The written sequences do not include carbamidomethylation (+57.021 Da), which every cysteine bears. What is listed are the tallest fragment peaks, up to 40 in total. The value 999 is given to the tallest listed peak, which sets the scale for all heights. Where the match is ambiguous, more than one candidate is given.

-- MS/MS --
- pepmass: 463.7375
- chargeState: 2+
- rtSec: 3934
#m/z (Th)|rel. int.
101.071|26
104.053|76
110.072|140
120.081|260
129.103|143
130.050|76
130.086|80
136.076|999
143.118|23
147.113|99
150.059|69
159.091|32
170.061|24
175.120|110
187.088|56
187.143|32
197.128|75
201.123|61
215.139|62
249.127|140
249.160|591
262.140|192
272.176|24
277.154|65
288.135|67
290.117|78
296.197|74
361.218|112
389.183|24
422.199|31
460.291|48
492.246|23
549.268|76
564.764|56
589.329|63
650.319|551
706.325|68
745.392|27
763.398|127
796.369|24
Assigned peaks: y1 = 147.113, y2 = 262.140, y4 = 492.246, y5 = 549.268, y6 = 650.319, y7 = 763.398, b2 = 277.154, y1-H2O = 129.103, y1-NH3 = 130.086, y7-H2O = 745.392, a2 = 249.160, internal LT-CO = 187.143, internal LT-H2O = 197.128, internal LT = 215.139, internal GMV = 288.135, internal TGM = 290.117, internal TGMV = 389.183, immonium M = 104.053, immonium Y = 136.076
Candidate: YLTGMVDK (prob. 99%)
Modifications: none
Molecular formula: C41H67N9O13S
Error: +2.7 ppm
Share of listed intensity explained: 69%
Backbone bonds with an ion: 6 of 7
From protein: Eukaryotic peptide chain release factor GTP-binding subunit ERF3A (GSPT1, P15170)
Residues: 96-103
Species: Homo sapiens

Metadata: The sample was prepared from Homo sapiens. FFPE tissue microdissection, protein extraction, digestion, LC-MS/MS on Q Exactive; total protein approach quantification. The sample: material: colorectal tissue, microdissected cells (FFPE); clinical group: normal mucosa. The data were collected using HCD fragmentation.